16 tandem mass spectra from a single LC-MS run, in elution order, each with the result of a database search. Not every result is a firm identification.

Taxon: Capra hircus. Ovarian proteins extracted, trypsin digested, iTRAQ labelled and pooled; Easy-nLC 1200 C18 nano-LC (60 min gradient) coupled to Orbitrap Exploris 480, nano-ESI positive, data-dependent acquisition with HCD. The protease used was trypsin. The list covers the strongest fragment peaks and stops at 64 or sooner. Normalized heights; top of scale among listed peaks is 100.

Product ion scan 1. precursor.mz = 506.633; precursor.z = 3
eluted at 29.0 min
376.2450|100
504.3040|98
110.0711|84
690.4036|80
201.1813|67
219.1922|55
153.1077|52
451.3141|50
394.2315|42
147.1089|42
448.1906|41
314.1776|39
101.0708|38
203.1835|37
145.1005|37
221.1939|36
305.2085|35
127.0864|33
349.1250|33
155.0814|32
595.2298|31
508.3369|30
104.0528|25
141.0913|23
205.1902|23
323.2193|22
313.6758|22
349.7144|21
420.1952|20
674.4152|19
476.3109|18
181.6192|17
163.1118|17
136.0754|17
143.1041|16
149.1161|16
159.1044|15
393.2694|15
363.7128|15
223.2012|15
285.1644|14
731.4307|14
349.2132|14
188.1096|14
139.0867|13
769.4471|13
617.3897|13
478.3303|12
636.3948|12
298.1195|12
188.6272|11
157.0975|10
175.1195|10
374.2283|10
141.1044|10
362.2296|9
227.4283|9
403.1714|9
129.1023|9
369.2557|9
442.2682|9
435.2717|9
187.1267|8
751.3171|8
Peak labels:
b1	376.2450
b2	504.3040
y4	690.4036
y1	451.3141
y5^2	394.2315
Q immonium	101.0708
intact tag	305.2085
y2	508.3369
b4	674.4152
a2	476.3109
b5	731.4307
y5-H2O	769.4471
b3	617.3897
Interpretation: (itraq8)-AQLGGPE(-h2o)AGK(itraq8)
Probability: 85%
Not ruled out: none of these, 15%
Formula: C53[13C]14H112N18[15N]2O19 | Calculated monoisotopic mass: 1516.8823 Da | Intensity explained: 33%

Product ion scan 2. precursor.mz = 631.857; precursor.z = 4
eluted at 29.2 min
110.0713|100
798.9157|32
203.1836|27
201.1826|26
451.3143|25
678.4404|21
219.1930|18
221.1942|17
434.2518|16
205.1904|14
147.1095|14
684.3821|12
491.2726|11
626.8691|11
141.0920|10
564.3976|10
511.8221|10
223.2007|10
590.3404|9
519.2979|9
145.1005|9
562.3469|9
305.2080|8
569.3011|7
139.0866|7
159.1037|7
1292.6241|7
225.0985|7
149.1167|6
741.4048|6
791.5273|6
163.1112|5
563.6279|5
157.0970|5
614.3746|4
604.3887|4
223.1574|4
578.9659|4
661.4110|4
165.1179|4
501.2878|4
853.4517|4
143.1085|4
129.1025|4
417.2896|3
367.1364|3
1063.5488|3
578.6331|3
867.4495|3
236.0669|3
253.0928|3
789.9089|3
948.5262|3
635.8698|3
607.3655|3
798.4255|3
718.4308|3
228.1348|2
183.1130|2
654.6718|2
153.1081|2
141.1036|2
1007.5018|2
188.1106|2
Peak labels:
H immonium	110.0713
b9^2	798.9157
y1	451.3143
y3	678.4404
b1	434.2518
b7^2	684.3821
b2	491.2726
b6^2	626.8691
y2	564.3976
b4^2	511.8221
b3	590.3404
b5^2	562.3469
intact tag	305.2080
DH-CO internal	225.0985
b8^2	741.4048
y4	791.5273
GV internal	157.0970
b10^3+i	578.9659
y3-NH3	661.4110
GV-CO internal	129.1025
NDH internal	367.1364
b10^3	578.6331
b10^2	867.4495
DH internal	253.0928
b9-H2O^2	789.9089
IN internal	228.1348
Interpretation: (itraq8)-EGVK(itraq8)TEN(deam)NDHINLK(itraq8)
Probability: 80%
Not ruled out: (itraq8)-EGVK(itraq8)TENN(deam)DHINLK(itraq8), 15%

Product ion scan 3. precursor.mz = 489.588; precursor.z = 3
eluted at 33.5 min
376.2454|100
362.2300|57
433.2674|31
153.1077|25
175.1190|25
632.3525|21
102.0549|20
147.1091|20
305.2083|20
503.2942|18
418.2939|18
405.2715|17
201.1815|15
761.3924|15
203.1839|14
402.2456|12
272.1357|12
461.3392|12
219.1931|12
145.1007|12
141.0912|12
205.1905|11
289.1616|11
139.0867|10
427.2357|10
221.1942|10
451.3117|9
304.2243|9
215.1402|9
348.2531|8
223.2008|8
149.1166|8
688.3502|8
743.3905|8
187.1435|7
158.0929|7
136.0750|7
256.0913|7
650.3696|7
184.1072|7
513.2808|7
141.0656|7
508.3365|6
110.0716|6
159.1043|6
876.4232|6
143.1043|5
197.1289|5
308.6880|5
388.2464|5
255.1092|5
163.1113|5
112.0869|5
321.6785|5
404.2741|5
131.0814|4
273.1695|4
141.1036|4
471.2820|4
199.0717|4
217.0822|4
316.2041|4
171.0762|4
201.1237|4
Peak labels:
b1	362.2300
b2	433.2674
y1	175.1190
y5-H2O	632.3525
y4	503.2942
a2	405.2715
y6	761.3924
y3	402.2456
y2-NH3	272.1357
y2	289.1616
b5-H2O	688.3502
y6-H2O	743.3905
y1-NH3	158.0929
y5	650.3696
y7	876.4232
R-NH3 immonium	112.0869
Interpretation: (itraq8)-GAGTDE(-h2o)FTLNR
Probability: 45%
Not ruled out: (itraq8)-GAGTDEFT(-h2o)LNR, 15%; (itraq8)-GAGTD(-h2o)EFTLNR, 10%; (itraq8)-GAGT(-h2o)DEFTLNR, 5%; none of these, 25%
Species: Capra hircus

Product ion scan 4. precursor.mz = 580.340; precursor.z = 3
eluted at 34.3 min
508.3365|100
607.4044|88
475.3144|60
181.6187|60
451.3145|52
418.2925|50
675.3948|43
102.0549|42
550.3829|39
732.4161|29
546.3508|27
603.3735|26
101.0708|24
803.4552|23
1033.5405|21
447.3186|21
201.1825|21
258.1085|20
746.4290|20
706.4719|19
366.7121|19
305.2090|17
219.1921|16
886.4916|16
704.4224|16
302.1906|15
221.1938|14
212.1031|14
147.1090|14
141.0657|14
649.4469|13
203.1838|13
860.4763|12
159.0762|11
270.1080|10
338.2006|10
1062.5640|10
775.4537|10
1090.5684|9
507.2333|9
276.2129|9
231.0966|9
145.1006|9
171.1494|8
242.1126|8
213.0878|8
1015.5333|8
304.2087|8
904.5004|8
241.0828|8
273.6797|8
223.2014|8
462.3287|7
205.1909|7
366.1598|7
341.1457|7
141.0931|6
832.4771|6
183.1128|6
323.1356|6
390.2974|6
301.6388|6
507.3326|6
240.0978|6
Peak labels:
y1	451.3145
b1	418.2925
b3	675.3948
E immonium	102.0549
y2	550.3829
b2	546.3508
Q immonium	101.0708
b5	803.4552
EAG internal	258.1085
b4	746.4290
intact tag	305.2090
b6-H2O	886.4916
y3	649.4469
a7	1062.5640
a5	775.4537
b7	1090.5684
b6	904.5004
a1	390.2974
EAG-H2O internal	240.0978
Interpretation: (itraq8)-IQEAGTE(cam)VVK(itraq8)
Probability: 35%
Not ruled out: none of these, 65%

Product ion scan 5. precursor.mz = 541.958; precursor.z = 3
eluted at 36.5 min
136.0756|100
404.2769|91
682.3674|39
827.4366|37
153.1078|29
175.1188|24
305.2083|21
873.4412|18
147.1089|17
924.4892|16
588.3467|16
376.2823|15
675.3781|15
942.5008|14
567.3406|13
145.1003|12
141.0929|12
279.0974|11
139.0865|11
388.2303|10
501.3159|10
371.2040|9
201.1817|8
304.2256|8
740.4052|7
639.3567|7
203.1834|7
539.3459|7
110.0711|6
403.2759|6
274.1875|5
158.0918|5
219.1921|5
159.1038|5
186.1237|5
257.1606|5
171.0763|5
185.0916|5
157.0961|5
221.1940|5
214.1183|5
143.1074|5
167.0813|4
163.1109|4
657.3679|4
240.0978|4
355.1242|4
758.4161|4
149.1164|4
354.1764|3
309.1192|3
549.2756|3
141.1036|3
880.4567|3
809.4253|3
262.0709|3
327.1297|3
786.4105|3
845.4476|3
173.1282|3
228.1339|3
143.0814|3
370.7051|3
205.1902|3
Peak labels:
Y immonium	136.0756
b1	404.2769
b3	682.3674
y8-H2O	827.4366
y1	175.1188
y9-H2O	924.4892
y5	588.3467
a1	376.2823
y6	675.3781
y9	942.5008
b2	567.3406
YD internal	279.0974
y3	388.2303
y4	501.3159
y3-NH3	371.2040
y7-H2O	740.4052
a2	539.3459
y2	274.1875
y1-NH3	158.0918
NV-CO internal	186.1237
y2-NH3	257.1606
ST(-h2o) internal	171.0763
PS internal	185.0916
PS-CO internal	157.0961
NV internal	214.1183
PS-H2O internal	167.0813
y6-H2O	657.3679
y7	758.4161
y8	845.4476
LN internal	228.1339
ST(-h2o)-CO internal	143.0814
y7-H2O^2	370.7051
Interpretation: (itraq8)-VYDPST(-h2o)SSLNVR
Probability: 65%
Not ruled out: (itraq8)-VYDPSTS(-h2o)SLNVR, 20%; none of these, 15%

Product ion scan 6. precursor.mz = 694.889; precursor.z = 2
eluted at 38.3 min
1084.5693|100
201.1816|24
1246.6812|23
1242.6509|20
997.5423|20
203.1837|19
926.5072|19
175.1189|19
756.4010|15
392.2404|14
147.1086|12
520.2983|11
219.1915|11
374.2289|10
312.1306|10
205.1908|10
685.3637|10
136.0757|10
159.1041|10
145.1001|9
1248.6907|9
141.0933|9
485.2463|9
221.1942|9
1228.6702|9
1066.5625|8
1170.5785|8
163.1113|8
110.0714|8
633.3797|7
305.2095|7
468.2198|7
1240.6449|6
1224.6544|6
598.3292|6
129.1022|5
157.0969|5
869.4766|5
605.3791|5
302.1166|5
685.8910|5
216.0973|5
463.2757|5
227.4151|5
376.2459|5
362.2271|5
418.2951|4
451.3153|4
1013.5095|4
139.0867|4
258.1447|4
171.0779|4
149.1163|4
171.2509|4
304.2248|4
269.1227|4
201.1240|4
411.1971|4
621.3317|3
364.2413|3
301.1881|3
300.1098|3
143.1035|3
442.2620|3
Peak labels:
y11	997.5423
y10	926.5072
y1	175.1189
y8	756.4010
b1	392.2404
b3	520.2983
y3-NH3	312.1306
y7	685.3637
y5	485.2463
b4	633.3797
intact tag	305.2095
y5-NH3	468.2198
y6	598.3292
y9	869.4766
precursor-H2O^2	685.8910
b2	463.2757
SLG internal	258.1447
y4-NH3	411.1971
Interpretation: (itraq8)-SAGIASLGVGD(-h2o)R
Probability: 85%
Not ruled out: none of these, 15%
Formula: C52[13C]7H101N18[15N]O19 | Calculated monoisotopic mass: 1387.7726 Da | Intensity explained: 29%

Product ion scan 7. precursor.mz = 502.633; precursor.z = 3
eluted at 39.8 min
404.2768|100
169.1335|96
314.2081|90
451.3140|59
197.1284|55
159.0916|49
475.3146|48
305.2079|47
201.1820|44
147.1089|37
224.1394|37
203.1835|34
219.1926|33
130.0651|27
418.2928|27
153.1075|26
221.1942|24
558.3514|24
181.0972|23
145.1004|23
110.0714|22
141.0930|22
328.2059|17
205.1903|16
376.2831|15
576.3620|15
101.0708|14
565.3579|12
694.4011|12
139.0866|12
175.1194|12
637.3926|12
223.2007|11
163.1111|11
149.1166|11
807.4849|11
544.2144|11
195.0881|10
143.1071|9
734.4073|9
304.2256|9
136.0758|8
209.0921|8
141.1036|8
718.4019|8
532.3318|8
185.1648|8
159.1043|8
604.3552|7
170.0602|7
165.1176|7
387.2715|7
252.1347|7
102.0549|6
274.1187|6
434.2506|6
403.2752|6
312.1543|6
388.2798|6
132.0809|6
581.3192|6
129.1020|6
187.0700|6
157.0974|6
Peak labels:
b1	404.2768
y1	451.3140
W immonium	159.0916
b2	475.3146
intact tag	305.2079
b3-H2O	558.3514
a1	376.2831
b3	576.3620
y2	637.3926
y3	734.4073
Interpretation: (itraq8)-VATPVD(-h2o)WK(itraq8)
Probability: 75%
Not ruled out: (itraq8)-VAT(-h2o)PVDWK(itraq8), 10%; none of these, 15%

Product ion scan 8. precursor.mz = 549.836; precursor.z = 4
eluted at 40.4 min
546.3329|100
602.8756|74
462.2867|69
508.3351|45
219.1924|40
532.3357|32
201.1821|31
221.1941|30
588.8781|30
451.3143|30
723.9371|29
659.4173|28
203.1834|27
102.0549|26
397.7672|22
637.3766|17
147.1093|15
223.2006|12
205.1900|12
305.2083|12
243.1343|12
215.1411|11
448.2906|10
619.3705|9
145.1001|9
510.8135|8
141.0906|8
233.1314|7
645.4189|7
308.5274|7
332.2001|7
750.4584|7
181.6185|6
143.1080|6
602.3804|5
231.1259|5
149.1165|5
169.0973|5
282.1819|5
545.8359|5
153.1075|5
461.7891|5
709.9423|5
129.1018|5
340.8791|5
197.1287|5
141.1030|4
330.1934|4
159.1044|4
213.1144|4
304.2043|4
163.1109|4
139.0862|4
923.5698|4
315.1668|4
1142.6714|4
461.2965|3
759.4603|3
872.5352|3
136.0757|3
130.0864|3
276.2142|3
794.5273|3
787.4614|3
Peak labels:
b4^2	546.3329
b5^2	602.8756
b2^2	462.2867
y2	508.3351
y1	451.3143
b7^2	723.9371
b6^2	659.4173
E immonium	102.0549
y3	637.3766
intact tag	305.2083
LE internal	243.1343
y3-H2O	619.3705
b3^2	510.8135
y4	750.4584
PA internal	169.0973
b2	923.5698
Interpretation: (itraq8)-K(itraq8)E(cam)PALLELEGK(itraq8)
Probability: 90%
Formula: C78[13C]21H170N23[15N]3O28 | Calculated monoisotopic mass: 2195.3293 Da | Intensity explained: 52% | Species: Capra hircus

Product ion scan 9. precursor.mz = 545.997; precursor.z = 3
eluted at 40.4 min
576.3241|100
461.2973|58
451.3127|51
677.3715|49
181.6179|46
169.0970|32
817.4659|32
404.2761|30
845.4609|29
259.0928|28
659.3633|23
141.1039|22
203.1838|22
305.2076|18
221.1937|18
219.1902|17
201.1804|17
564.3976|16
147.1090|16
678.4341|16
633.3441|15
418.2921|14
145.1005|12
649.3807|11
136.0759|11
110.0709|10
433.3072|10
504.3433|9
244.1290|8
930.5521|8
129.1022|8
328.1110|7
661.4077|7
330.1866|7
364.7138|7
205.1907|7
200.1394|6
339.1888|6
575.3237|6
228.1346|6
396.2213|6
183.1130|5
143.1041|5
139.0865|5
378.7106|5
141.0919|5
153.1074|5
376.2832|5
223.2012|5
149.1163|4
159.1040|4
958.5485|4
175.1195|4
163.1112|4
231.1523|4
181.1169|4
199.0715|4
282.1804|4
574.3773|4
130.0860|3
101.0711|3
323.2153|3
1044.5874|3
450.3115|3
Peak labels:
b2	576.3241
y1	451.3127
b3	677.3715
a5	817.4659
b1	404.2761
b5	845.4609
b3-H2O	659.3633
intact tag	305.2076
y2	564.3976
y3	678.4341
a3	649.3807
y1-H2O	433.3072
a6	930.5521
y3-NH3	661.4077
PALN internal	396.2213
a1	376.2832
b6	958.5485
PAL internal	282.1804
Interpretation: (itraq8)-VD(cam)TPALNLK(itraq8)
Probability: 70%
Not ruled out: none of these, 30%

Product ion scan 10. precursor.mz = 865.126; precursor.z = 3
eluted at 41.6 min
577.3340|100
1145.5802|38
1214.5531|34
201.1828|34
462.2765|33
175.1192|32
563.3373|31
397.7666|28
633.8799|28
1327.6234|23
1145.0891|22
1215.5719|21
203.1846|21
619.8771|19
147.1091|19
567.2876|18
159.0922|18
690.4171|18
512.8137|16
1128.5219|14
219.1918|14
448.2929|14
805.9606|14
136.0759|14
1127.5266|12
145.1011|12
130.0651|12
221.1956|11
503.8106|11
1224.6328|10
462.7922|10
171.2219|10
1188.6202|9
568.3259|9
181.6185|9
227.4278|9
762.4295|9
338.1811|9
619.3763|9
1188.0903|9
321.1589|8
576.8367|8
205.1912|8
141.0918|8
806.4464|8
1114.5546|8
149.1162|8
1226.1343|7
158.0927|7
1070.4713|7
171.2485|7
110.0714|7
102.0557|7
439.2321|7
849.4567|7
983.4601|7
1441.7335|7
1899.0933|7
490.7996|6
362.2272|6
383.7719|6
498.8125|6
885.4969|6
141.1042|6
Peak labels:
b4^2	577.3340
y10	1214.5531
y1	175.1192
b5^2	633.8799
y11	1327.6234
y4	567.2876
W immonium	159.0922
b6^2	690.4171
b3^2	512.8137
y9+i	1128.5219
b9^2	805.9606
Y immonium	136.0759
y9	1127.5266
b3-H2O^2	503.8106
b4-H2O^2	568.3259
y2	338.1811
y2-NH3	321.1589
y1-NH3	158.0927
y8	1070.4713
E immonium	102.0557
y3	439.2321
y7	983.4601
Interpretation: (itraq8)-K(itraq8)E(cam)TEILSGSWTEQTYR
Probability: 70%
Not ruled out: none of these, 30%

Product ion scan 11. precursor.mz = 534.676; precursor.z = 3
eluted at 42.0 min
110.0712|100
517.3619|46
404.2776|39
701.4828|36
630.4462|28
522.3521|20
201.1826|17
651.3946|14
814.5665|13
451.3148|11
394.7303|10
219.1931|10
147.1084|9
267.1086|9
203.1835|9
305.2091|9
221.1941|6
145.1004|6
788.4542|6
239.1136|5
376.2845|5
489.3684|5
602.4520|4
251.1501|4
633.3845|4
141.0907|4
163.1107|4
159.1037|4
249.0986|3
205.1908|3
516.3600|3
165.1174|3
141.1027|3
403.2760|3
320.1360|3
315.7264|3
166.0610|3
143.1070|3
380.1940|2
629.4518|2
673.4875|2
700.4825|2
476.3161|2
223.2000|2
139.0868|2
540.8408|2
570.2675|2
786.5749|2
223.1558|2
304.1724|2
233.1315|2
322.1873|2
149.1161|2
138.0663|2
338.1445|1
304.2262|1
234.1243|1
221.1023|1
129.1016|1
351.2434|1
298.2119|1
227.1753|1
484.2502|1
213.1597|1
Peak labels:
H immonium	110.0712
b2	517.3619
b1	404.2776
b4	701.4828
b3	630.4462
y2	522.3521
y3	651.3946
b5	814.5665
y1	451.3148
y4^2	394.7303
HE internal	267.1086
intact tag	305.2091
y4	788.4542
HE-CO internal	239.1136
a1	376.2845
a2	489.3684
a3	602.4520
LH internal	251.1501
y3-H2O	633.3845
HE-H2O internal	249.0986
HEA-H2O internal	320.1360
LHE internal	380.1940
a4	673.4875
b6^2	476.3161
b7^2	540.8408
a5	786.5749
LH-CO internal	223.1558
ALH internal	322.1873
HEA internal	338.1445
LIA internal	298.2119
LI internal	227.1753
Interpretation: (itraq8)-VLIALHEAK(itraq8)
Probability: 99%
Formula: C60[13C]14H128N18[15N]2O18 | Calculated monoisotopic mass: 1601.0126 Da | Intensity explained: 77%

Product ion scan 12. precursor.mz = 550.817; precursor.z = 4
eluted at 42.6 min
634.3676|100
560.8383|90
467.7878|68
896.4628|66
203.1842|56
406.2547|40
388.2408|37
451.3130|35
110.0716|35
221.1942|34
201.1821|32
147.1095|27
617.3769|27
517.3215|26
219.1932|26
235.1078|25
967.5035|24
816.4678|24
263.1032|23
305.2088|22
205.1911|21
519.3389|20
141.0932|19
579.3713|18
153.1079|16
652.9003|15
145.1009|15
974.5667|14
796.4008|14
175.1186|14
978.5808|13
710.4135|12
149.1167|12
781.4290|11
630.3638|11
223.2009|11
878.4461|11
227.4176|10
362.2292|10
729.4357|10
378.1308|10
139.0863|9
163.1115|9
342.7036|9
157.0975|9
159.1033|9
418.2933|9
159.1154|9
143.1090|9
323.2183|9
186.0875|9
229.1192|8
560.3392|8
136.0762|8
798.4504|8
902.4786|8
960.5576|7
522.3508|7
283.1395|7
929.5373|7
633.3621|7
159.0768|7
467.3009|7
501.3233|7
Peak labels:
b3	634.3676
y8^2	560.8383
y6^2	467.7878
b5	896.4628
b1	406.2547
y1	451.3130
y9^2	617.3769
y7^2	517.3215
DF-CO internal	235.1078
b6	967.5035
DF internal	263.1032
intact tag	305.2088
b2	519.3389
y3	579.3713
y10^2	652.9003
y11^2	710.4135
b4	781.4290
b5-H2O	878.4461
VG internal	157.0975
GQ internal	186.0875
LD internal	229.1192
y2	522.3508
b2-H2O	501.3233
Interpretation: (itraq8)-TLDFDALSVGQR(me)GAK(itraq8)
Probability: 85%
Not ruled out: none of these, 15%
Formula: C83[13C]14H162N26[15N]2O29 | Calculated monoisotopic mass: 2199.2473 Da | Intensity explained: 52%

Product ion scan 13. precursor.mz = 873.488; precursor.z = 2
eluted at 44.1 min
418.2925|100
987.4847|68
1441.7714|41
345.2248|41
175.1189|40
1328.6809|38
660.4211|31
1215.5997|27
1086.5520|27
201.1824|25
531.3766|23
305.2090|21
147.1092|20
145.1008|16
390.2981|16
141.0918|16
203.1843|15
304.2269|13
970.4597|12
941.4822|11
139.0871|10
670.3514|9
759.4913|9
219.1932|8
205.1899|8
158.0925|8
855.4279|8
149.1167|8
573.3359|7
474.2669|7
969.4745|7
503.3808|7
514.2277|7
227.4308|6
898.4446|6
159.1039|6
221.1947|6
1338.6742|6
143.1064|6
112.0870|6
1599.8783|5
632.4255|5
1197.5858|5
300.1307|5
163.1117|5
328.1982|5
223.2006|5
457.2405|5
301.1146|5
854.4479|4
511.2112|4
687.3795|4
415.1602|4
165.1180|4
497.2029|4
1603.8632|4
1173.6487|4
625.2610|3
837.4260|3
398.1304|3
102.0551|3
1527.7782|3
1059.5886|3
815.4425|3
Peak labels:
b1	418.2925
y9	987.4847
y3	345.2248
y1	175.1189
y12	1328.6809
b3	660.4211
y11	1215.5997
y10	1086.5520
b2	531.3766
a1	390.2981
y9-NH3	970.4597
y6-NH3	670.3514
b4	759.4913
y1-NH3	158.0925
y8-NH3	855.4279
y5	573.3359
y4	474.2669
y9-H2O	969.4745
a2	503.3808
R-NH3 immonium	112.0870
a3	632.4255
y11-H2O	1197.5858
GQN internal	300.1307
y3-NH3	328.1982
y4-NH3	457.2405
N(deam)GQ internal	301.1146
y8-H2O	854.4479
y6	687.3795
N(deam)GQN internal	415.1602
b8	1173.6487
E immonium	102.0551
b7	1059.5886
y7	815.4425
Interpretation: (itraq8)-LIEVN(deam)GQNVEGLR
Probability: 98%
Formula: C68[13C]7H128N21[15N]O25 | Calculated monoisotopic mass: 1744.9626 Da | Intensity explained: 64% | Species: Capra hircus

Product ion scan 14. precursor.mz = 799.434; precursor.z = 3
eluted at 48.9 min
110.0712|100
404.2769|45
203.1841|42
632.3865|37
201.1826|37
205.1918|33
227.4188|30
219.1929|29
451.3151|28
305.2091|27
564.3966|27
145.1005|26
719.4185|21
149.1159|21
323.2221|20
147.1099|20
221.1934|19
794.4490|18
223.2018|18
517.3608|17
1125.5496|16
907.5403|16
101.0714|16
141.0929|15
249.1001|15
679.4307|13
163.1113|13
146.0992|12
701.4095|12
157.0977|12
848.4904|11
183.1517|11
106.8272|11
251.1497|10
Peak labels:
H immonium	110.0712
b1	404.2769
b3	632.3865
y1	451.3151
intact tag	305.2091
y2	564.3966
b4	719.4185
y4	794.4490
b2	517.3608
y5	907.5403
Q immonium	101.0714
y3	679.4307
b4-H2O	701.4095
GV internal	157.0977
HL internal	251.1497
Interpretation: (itraq8)-VLDSFSN(deam)GVQHLDDLK(itraq8)
Probability: 90%
Formula: C92[13C]14H170N26[15N]2O34 | Calculated monoisotopic mass: 2395.2845 Da | Intensity explained: 50% | Species: Capra hircus

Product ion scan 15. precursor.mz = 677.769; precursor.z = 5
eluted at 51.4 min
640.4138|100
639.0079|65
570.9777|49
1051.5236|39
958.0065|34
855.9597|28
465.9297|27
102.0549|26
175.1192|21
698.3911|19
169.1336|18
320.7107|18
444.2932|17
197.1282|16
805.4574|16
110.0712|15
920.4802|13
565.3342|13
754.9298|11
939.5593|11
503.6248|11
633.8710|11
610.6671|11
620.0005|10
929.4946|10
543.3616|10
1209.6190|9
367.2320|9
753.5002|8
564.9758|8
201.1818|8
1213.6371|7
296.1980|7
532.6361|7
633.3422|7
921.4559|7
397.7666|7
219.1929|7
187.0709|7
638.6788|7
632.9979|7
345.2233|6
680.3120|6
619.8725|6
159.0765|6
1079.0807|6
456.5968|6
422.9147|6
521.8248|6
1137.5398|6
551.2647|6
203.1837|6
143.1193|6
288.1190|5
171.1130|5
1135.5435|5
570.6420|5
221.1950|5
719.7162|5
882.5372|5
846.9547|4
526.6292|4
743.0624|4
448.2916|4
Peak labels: none
Interpretation: no confident match

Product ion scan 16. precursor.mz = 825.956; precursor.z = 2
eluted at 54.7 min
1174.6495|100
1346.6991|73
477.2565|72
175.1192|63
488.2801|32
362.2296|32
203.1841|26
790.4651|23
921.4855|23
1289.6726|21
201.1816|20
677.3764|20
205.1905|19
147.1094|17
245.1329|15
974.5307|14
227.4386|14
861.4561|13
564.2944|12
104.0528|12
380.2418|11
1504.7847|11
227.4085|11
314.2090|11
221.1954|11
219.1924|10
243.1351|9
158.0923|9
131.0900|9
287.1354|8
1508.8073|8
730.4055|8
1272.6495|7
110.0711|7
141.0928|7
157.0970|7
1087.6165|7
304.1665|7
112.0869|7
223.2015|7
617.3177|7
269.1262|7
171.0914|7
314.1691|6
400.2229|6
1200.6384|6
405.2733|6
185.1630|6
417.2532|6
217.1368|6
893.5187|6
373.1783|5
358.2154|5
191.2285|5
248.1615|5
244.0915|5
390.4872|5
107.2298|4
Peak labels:
y10	1174.6495
b2	477.2565
y1	175.1192
y4	488.2801
b1	362.2296
b5	790.4651
b6	921.4855
y11	1289.6726
b4	677.3764
IM internal	245.1329
y8	974.5307
y7	861.4561
b3	564.2944
M immonium	104.0528
SII internal	314.2090
LE internal	243.1351
y1-NH3	158.0923
y2-NH3	287.1354
y6	730.4055
y11-NH3	1272.6495
y9	1087.6165
y2	304.1665
R-NH3 immonium	112.0869
y5	617.3177
LEA internal	314.1691
y3-NH3	400.2229
y3	417.2532
IM-CO internal	217.1368
IIM internal	358.2154
Interpretation: (itraq8)-GN(deam)SIIMLEALER
Probability: 99%
Formula: C64[13C]7H123N18[15N]O23S | Calculated monoisotopic mass: 1649.8965 Da | Intensity explained: 63% | Species: Capra hircus